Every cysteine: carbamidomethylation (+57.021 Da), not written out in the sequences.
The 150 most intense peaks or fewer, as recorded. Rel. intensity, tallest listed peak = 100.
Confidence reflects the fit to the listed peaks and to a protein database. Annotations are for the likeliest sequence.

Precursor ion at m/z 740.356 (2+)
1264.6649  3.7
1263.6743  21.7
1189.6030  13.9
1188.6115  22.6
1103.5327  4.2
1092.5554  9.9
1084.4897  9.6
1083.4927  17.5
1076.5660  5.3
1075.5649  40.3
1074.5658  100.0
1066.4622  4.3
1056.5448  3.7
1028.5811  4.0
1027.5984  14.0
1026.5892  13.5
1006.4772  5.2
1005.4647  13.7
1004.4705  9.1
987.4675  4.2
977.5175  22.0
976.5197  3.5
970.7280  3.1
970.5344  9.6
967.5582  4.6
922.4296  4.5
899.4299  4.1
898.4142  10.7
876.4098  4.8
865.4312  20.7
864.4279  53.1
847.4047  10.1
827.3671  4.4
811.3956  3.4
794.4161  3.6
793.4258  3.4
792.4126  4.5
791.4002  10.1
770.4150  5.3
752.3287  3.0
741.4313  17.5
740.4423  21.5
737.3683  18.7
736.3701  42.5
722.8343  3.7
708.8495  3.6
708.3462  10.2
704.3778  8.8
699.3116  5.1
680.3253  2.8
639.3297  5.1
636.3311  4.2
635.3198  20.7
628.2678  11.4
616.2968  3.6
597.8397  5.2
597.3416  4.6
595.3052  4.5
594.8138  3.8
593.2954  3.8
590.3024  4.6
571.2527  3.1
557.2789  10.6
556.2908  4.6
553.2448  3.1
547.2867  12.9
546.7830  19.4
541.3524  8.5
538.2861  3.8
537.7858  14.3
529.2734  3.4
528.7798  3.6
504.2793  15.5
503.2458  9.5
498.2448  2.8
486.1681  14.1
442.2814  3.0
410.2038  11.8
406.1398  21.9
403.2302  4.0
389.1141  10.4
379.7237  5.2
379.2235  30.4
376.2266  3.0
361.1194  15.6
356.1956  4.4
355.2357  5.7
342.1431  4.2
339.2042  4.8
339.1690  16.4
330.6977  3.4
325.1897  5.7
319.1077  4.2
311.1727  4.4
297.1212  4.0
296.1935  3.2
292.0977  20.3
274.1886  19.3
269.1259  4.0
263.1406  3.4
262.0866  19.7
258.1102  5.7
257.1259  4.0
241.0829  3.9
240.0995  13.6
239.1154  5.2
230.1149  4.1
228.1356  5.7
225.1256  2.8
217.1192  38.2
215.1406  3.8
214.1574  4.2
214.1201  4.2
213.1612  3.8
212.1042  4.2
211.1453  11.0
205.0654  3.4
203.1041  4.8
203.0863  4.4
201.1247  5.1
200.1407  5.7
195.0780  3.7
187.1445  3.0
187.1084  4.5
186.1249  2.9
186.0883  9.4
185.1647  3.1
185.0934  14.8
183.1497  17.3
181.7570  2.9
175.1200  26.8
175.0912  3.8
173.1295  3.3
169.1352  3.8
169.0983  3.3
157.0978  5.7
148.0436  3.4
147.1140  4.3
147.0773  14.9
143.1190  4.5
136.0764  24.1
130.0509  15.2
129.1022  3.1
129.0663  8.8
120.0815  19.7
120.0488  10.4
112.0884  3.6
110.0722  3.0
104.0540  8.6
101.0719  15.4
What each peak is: 175.1200 (y1); 274.1886 (y2); 403.2302 (y3); 504.2793 (y4); 635.3198 (y5); 736.3701 (y6); 864.4279 (y7); 977.5175 (y8); 1074.5658 (y9); 537.7858 (y9(2+)); 1188.6115 (y10); 594.8138 (y10(2+)); 292.0977 (b3); 406.1398 (b4); 847.4047 (y7-NH3); 1056.5448 (y9-H2O); 528.7798 (y9-H2O(2+)); 529.2734 (y9-NH3(2+)); 342.1431 (b4-CH4SO); 389.1141 (b4-NH3); 486.1681 (b5-NH3); 827.3671 (b8-H2O); 319.1077 (GM[Oxidation]N internal); 325.1897 (NPI internal); 339.2042 (PIQ internal); 101.0719 (immonium Q); 104.0540 (immonium M); 112.0884 (immonium R-NH3); 538.2861 (y9(2+) iso1); 737.3683 (y6 iso1); 865.4312 (y7 iso1); 1075.5649 (y9 iso1); 1076.5660 (y9 iso2)
Call: SGM[Oxidation]NPIQTMTEVR
Chance of being right: 99%
Chemical formula: C59H102N18O22S2
Calculated monoisotopic mass: 1478.6857 Da
Bonds covered: 10 of 12
Source protein: T-complex protein 1 subunit epsilon (CCT5, P48643)
Precursor neutral mass: 1478.697 Da
Stretches of unproven order: S1-M3

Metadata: The sample is from Homo sapiens. Fragmentation technique: HCD.